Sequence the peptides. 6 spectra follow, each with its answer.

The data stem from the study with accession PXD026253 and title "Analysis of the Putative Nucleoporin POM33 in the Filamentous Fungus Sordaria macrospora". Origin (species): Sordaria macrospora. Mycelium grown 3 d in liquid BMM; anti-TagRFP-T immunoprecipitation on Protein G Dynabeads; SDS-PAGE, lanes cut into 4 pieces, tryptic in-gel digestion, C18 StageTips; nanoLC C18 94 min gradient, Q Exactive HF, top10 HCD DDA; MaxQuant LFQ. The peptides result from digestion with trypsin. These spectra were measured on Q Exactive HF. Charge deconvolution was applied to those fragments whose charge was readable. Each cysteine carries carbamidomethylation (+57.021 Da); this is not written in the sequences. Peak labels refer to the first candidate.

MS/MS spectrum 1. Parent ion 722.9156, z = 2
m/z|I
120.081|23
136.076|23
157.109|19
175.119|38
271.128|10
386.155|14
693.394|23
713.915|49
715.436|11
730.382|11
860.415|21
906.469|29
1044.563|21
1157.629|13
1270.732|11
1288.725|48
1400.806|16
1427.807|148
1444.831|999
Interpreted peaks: 120.081 is F immonium, 157.109 is y1-H2O, 175.119 is y1, 713.915 is p-H2O^2, 715.436 is y6, 730.382 is b6, 1044.563 is b9, 1157.629 is b10, 1270.732 is b11, 1288.725 is y11, 1444.831 is p
Shortlist:
#1 RPFTVEVSQILR | 0.90
Calculated mass: 1443.8198 Da | Bonds covered: 5 of 11 | Organism: Sordaria macrospora | Neutral mass: 1443.817 Da

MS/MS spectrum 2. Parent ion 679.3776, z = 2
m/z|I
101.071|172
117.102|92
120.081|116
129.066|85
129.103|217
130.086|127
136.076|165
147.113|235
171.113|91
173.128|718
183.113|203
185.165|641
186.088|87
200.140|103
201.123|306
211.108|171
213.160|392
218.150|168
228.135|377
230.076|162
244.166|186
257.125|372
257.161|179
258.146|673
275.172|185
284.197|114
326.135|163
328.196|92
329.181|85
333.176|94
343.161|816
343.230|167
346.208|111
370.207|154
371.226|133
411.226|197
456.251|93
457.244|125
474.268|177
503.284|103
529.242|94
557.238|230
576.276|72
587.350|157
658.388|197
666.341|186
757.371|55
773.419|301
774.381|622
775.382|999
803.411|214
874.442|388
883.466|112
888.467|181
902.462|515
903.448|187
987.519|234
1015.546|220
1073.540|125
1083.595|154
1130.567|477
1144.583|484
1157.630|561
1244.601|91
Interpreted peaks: 101.071 is Q immonium, 129.103 is y1-H2O, 130.086 is y1-NH3, 136.076 is Y immonium, 147.113 is y1, 173.128 is a2, 183.113 is b2-H2O, 201.123 is b2, 257.161 is y2-H2O, 258.146 is b3, 275.172 is y2, 284.197 is internal IGL, 371.226 is b4, 503.284 is y4, 529.242 is internal HYLD, 666.341 is y5, 803.411 is y6, 874.442 is y7, 987.519 is y8, 1083.595 is b10, 1157.630 is y10
Shortlist:
#1 SIGLIAHYLDQK | 0.99
Calculated mass: 1356.7402 Da | Bonds covered: 9 of 11 | Organism: Sordaria macrospora | Neutral mass: 1356.741 Da

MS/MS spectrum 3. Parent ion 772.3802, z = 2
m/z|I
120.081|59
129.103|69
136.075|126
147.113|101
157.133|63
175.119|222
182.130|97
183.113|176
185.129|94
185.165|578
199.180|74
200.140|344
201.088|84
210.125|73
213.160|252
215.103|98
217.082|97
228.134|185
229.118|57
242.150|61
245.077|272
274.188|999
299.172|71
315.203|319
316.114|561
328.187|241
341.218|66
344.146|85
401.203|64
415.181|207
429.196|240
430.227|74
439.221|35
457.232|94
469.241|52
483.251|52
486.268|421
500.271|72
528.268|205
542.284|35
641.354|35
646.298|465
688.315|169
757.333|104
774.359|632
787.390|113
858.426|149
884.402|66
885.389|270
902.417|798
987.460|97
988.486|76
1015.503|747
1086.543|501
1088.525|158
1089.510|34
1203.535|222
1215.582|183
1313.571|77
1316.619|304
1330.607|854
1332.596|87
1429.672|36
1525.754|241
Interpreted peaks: 129.103 is y1-H2O, 147.113 is y1, 200.140 is a2, 210.125 is b2-H2O, 228.134 is b2, 315.203 is y3, 341.218 is b3, 430.227 is y4, 439.221 is b4-NH3, 688.315 is y6, 787.390 is y7, 858.426 is y8, 987.460 is y9, 1203.535 is y11, 1316.619 is y12
Shortlist:
#1 QVLDTEAVEEDPAK | 0.99
Calculated mass: 1542.7413 Da | Bonds covered: 9 of 13 | Organism: Sordaria macrospora | Neutral mass: 1542.746 Da
Likely interfering peptide: IVDEALQQCPDVR, 2+, precursor 771.88. Ions: 175.119 is y1, 213.160 is b2, 274.188 is y2, 328.187 is b3, 457.232 is b4, 486.268 is y4, 528.268 is b5, 641.354 is b6, 646.298 is y5, 774.359 is y6, 902.417 is y7, 1015.503 is y8, 1086.543 is y9, 1215.582 is y10, 1330.607 is y11, 1429.672 is y12

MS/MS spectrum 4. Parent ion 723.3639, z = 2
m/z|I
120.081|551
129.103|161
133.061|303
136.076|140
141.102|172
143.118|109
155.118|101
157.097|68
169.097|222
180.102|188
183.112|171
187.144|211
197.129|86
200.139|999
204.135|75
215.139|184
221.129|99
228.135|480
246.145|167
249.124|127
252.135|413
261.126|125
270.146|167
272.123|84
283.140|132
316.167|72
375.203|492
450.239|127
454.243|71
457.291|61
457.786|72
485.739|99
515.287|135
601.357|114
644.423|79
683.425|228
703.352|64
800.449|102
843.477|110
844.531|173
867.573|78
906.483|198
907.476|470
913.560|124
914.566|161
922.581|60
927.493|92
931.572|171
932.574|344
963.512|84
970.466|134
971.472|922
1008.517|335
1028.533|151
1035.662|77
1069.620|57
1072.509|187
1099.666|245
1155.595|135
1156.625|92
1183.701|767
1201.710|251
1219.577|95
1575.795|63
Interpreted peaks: 120.081 is F immonium, 129.103 is y1-H2O, 136.076 is Y immonium, 200.139 is a2, 204.135 is y2, 228.135 is b2, 375.203 is b3, 450.239 is y4, 485.739 is y8^2, 970.466 is y8
Shortlist:
#1 NLFTPM[Oxidation]YLM[Oxidation]VGK | 0.90
Calculated mass: 1444.7094 Da | Bonds covered: 5 of 11 | Organism: Sordaria macrospora | Neutral mass: 1444.713 Da

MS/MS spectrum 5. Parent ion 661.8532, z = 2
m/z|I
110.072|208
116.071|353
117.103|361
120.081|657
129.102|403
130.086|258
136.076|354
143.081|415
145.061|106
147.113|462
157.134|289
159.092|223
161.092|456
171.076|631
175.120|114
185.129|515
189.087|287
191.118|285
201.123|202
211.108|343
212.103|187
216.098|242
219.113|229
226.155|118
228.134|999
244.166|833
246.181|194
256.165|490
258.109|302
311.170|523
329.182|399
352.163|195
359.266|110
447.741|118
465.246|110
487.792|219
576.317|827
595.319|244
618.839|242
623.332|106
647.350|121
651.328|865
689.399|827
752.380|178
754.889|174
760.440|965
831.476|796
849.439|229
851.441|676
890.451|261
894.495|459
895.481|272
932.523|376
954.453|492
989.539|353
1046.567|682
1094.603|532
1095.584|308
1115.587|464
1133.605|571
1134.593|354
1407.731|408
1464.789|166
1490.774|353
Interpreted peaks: 120.081 is F immonium, 129.102 is y1-H2O, 130.086 is y1-NH3, 147.113 is y1, 157.134 is a2, 185.129 is b2, 256.165 is b3, 954.453 is y9
Shortlist:
#1 IAAISGATEFNTK | 0.90
Calculated mass: 1321.6878 Da | Bonds covered: 4 of 12 | Organism: Sordaria macrospora | Neutral mass: 1321.692 Da

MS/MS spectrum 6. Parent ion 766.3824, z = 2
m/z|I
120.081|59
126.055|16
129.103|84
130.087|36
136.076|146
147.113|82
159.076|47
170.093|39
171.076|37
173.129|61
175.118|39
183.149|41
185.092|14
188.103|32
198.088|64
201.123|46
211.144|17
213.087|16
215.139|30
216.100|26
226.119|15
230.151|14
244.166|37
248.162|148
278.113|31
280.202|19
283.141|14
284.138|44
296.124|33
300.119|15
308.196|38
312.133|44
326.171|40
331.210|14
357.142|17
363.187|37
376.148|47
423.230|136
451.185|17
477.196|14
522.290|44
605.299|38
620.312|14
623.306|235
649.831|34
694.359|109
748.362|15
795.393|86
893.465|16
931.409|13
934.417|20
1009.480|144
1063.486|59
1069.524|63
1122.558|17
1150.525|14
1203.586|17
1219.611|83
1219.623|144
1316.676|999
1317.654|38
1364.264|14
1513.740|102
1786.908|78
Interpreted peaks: 129.103 is y1-H2O, 130.087 is y1-NH3, 136.076 is Y immonium, 147.113 is y1, 173.129 is internal VT-CO, 183.149 is internal PI-CO, 185.092 is internal SP, 188.103 is a2, 198.088 is b2-H2O, 201.123 is internal VT, 211.144 is internal PI, 216.100 is b2, 230.151 is y2-H2O, 248.162 is y2, 296.124 is b3-NH3, 308.196 is internal PPI, 326.171 is internal PID, 363.187 is y3, 376.148 is internal PYD, 477.196 is internal PYDT, 522.290 is internal PPIDV, 605.299 is y5-H2O, 620.312 is b6-H2O, 623.306 is y5, 649.831 is y12-H2O^2, 795.393 is y7, 1009.480 is y9, 1122.558 is y10, 1219.623 is y11, 1316.676 is y12
Shortlist:
#1 QSPPIDVTAPYDTK | 0.99
Calculated mass: 1530.7566 Da | Bonds covered: 9 of 13 | Organism: Sordaria macrospora | Neutral mass: 1530.750 Da